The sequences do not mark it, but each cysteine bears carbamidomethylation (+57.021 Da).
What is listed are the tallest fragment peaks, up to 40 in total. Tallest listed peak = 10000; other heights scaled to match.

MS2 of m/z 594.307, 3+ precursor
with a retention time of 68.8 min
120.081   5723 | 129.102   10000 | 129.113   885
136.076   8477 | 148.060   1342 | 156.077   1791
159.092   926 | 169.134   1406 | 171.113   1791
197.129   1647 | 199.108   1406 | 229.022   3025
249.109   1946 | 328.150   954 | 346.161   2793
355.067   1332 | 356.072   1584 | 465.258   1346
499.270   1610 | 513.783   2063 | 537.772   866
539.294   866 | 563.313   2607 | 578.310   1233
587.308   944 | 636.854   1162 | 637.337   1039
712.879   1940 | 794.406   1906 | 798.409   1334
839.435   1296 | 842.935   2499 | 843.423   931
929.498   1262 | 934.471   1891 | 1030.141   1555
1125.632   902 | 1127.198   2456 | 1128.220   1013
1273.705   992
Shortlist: {"KESREVTVPVFYPTE": "99%"}
Mods: none | Molecular formula: C81H125N19O26 | Calculated mass: 1779.9043 Da | Explained intensity: 39% | Backbone bonds with an ion: 7 of 14 | Source protein: Cell surface glycoprotein MUC18 (MCAM, P43121) | Position in protein: 236-250 | Taxon: Homo sapiens | Stretches of unproven order: K1-V8
Assignments:
120.08	F immonium
129.11	R immonium
136.08	Y immonium
148.06	y1
249.11	y2
328.15	b3-17
346.16	y3
465.26	b8^2+
513.78	b9^2+
563.31	b10^2+
636.85	b11^2+
929.50	b8
1125.63	b10

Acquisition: In terms of species, the sample is from Homo sapiens. Sample details: material: frontal cortex; clinical group: Alzheimer's disease. The protein sample was treated with Lys-N for digestion. The instrument in this experiment was Orbitrap Eclipse; ions were fragmented by HCD.